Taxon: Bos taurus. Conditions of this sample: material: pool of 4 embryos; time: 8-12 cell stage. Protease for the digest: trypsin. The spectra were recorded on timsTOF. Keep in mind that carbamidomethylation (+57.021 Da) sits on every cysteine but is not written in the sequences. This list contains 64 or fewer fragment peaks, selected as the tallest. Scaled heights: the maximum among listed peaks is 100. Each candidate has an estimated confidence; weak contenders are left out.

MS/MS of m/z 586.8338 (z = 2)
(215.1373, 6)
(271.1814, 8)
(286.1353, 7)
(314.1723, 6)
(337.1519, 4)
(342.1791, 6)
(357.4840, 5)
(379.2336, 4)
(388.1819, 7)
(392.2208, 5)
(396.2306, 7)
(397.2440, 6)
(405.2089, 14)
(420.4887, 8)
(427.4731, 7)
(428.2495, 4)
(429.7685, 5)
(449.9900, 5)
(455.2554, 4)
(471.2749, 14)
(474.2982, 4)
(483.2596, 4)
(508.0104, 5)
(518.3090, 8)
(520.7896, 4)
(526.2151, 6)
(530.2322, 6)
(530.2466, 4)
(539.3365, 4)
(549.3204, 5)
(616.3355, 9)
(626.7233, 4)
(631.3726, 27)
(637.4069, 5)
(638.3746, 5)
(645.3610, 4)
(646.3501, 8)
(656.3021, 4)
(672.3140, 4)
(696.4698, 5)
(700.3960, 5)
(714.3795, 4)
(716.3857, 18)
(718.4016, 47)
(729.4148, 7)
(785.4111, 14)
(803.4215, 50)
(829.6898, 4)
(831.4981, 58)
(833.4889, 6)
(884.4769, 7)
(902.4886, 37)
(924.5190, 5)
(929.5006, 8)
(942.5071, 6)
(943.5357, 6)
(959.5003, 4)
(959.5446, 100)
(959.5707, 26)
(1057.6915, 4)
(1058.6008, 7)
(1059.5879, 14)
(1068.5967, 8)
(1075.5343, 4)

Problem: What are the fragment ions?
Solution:
y3	405.21
y5	631.37
y6	718.40
y7	831.50
y8	959.54
y9	1058.60
b3	342.18
b4	455.26
y3-NH3	388.18
y6-H2O	700.40
y8-NH3	942.51
y8-H2O 2+	471.27
internal-LT	215.14
internal-VQLS	428.25

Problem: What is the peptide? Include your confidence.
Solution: {"NVQLSLLTER": 0.99}